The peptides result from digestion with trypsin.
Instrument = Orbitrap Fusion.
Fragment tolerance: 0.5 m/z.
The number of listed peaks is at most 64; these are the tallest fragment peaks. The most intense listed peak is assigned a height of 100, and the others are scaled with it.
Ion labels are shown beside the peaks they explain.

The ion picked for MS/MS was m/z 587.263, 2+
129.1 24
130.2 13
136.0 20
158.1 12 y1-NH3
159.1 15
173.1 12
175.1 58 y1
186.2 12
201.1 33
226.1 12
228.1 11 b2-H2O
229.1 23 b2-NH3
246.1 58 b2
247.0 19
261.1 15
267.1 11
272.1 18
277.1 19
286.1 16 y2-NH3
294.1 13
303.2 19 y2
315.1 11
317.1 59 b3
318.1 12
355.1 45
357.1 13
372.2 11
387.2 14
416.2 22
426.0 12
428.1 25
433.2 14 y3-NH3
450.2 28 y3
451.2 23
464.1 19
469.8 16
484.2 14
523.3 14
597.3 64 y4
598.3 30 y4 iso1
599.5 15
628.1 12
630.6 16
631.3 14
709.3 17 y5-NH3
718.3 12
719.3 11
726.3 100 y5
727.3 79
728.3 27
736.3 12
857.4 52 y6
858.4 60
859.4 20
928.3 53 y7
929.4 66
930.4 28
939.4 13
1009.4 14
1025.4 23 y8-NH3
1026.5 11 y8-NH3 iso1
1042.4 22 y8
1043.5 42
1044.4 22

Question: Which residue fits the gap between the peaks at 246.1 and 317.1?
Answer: The spacing of 71.0 matches alanine (A), whose residue mass is 71.0.

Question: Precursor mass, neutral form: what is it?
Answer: 1172.511 Da. Working: subtract the proton mass 1.00728 from the m/z, then multiply by 2.

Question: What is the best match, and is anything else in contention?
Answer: MNAMEFFQR, probability 99%

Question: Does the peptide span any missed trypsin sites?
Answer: Zero missed sites.

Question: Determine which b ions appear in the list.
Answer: b2 and b3.